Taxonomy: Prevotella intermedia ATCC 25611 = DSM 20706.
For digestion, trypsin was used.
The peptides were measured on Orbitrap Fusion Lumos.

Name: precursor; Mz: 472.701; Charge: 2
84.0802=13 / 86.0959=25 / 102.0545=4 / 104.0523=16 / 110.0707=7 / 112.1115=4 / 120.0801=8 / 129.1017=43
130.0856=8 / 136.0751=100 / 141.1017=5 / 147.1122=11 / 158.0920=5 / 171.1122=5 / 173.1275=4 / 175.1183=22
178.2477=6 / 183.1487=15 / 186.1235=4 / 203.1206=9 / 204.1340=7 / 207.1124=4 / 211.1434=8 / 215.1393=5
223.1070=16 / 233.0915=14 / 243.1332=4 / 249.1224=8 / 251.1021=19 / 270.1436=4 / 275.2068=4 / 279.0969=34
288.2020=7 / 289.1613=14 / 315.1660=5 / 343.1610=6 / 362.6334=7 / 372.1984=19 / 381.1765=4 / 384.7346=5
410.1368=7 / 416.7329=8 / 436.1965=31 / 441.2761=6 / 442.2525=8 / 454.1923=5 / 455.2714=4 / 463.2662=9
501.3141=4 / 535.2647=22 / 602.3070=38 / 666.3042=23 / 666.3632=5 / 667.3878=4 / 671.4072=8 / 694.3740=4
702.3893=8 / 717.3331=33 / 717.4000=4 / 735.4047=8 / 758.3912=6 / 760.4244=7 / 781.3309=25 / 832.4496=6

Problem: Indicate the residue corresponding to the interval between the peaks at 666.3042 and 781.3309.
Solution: The residue mass of aspartate (D) is 115.0269, which matches the gap of 115.0267.

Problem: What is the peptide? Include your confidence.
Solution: YDMVM[Oxidation]GGR
Estimated confidence: 99%
Next best: none

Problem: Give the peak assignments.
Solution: immonium Y 136.0751, y6-CH4SO 602.3070, b2 279.0969, y7-CH4SO 717.3331, y4 436.1965, y7 781.3309, y6 666.3042, y5 535.2647, y1 175.1183, a2 251.1021, y4-CH4SO 372.1984, immonium M 104.0523, y3 289.1613, b3 410.1368, y1-NH3 158.0920

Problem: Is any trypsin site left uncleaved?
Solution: No, none.

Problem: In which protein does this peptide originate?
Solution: Penicillin-binding protein 1A (PIOMA14_II_0073, A0A0T7ANJ1), residues 478 to 485; number of other genes with the same peptide: 13.

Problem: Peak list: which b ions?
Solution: b2 and b3.